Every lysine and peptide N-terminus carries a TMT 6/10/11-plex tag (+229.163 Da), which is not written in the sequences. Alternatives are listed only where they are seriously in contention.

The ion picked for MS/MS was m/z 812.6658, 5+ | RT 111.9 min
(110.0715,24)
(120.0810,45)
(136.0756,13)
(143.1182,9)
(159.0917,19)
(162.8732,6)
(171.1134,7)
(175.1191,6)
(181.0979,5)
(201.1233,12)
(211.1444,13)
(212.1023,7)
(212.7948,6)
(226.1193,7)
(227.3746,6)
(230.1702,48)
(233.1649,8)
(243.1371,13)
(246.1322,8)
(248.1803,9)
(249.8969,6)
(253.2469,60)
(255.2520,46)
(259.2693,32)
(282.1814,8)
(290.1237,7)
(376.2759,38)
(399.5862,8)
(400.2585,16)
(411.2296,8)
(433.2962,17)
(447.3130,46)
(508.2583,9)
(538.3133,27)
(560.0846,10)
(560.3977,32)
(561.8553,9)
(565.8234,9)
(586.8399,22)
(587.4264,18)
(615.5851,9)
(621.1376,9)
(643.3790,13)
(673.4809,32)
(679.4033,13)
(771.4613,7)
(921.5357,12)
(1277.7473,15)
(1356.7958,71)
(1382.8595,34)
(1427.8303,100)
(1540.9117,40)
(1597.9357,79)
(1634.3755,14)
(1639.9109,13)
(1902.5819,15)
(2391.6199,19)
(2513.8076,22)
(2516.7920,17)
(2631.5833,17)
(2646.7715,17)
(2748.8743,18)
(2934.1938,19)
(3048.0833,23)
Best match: KPDFEPIAAIGIEIWTMQDGILFDNILIAK
Match confidence: 90%
Close rivals: n/a
Molecular formula: C182[13C]12H307N38[15N]3O50S; Calculated monoisotopic mass: 4058.2775 Da; Precursor error: +3.7 ppm; Matched intensity: 52%; Cleavages seen: 13 of 29; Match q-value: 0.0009
Annotated peaks:
ion	m/z
imm. F	120.0810
int. IG-CO	143.1182
imm. W	159.0917
int. IG	171.1134
int. PI	211.1444
whole tag	230.1702
int. PIA	282.1814
y1	376.2759
b3(2+)	400.2585
y2	447.3130
b5(2+)	538.3133
y3	560.3977
b6(2+)	586.8399
b1	587.4264
b7(2+)	643.3790
y4	673.4809
b8	1356.7958
b9	1427.8303
b10	1540.9117
b11	1597.9357

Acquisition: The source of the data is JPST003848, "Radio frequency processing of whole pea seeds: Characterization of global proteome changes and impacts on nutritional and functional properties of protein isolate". The sample is from Lathyrus oleraceus subsp. oleraceus. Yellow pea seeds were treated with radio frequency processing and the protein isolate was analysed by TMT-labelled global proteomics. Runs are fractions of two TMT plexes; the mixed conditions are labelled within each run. Enzymatic digestion was performed using trypsin. Spectrometer: Q Exactive.